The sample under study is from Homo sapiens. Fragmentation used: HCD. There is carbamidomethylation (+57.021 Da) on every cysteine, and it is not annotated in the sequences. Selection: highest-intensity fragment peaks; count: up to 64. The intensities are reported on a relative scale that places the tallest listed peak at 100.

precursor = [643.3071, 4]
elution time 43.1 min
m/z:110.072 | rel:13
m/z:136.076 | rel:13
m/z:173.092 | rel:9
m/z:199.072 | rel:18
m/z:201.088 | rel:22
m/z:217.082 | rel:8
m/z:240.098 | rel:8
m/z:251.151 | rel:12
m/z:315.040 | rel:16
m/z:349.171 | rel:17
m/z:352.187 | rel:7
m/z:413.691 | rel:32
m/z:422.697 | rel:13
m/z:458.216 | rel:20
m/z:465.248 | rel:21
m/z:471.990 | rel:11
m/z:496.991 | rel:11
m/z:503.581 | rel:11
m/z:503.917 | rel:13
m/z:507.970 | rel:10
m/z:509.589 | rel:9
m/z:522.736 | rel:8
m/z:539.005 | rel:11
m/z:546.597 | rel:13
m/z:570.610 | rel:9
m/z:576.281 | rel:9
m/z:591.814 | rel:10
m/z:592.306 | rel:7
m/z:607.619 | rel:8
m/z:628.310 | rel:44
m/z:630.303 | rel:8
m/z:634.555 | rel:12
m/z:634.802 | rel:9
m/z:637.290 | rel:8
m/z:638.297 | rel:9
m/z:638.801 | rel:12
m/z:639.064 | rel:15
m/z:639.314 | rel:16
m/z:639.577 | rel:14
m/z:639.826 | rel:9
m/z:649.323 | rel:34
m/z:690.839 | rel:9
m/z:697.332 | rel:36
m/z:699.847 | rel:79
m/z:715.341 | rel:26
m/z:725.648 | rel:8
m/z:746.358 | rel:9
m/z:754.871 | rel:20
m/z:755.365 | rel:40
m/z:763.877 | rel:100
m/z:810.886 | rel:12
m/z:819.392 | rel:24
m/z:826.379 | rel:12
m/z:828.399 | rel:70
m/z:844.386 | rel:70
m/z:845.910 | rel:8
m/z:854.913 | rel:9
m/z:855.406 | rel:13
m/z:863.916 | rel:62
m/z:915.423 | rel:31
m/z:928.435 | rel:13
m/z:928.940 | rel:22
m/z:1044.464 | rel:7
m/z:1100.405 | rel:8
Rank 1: HIVDYSEAEQTDEELREEIHK
ID confidence: 0.99
Monoisotopic mass: 2569.1932 Da | Precursor mass error: +2.4 ppm | Matched intensity: 78% | Protein match: Mitochondrial Rho GTPase 2 (RHOT2, Q8IXI1) | Protein positions: 54-74 | Taxon: Homo sapiens
Peak identities:
763.88 → y12²⁺
699.85 → y11²⁺
844.39 → b7
828.40 → y13²⁺
863.92 → y14²⁺
628.31 → b5
755.37 → y12-NH3²⁺
697.33 → b6-H2O
649.32 → y10²⁺
413.69 → b7-H2O²⁺
915.42 → b8
715.34 → b6
819.39 → y13-H2O²⁺
928.94 → y15²⁺ M+1
201.09 → internal EA
465.25 → b4
754.87 → y12-H2O²⁺
458.22 → b8²⁺
199.07 → internal SE-H2O
349.17 → b6-H2O²⁺
855.41 → y14-NH3²⁺
928.44 → y15²⁺
110.07 → imm H
422.70 → b7²⁺
136.08 → imm Y
638.80 → precursor-H2O⁴⁺
251.15 → b2
826.38 → b7-H2O
591.81 → y9²⁺
690.84 → y11-H2O²⁺
854.91 → y14-H2O²⁺
576.28 → y14³⁺
173.09 → internal EA-CO
509.59 → y12³⁺
217.08 → internal SE
522.74 → b9²⁺
637.29 → b11²⁺
1044.46 → b9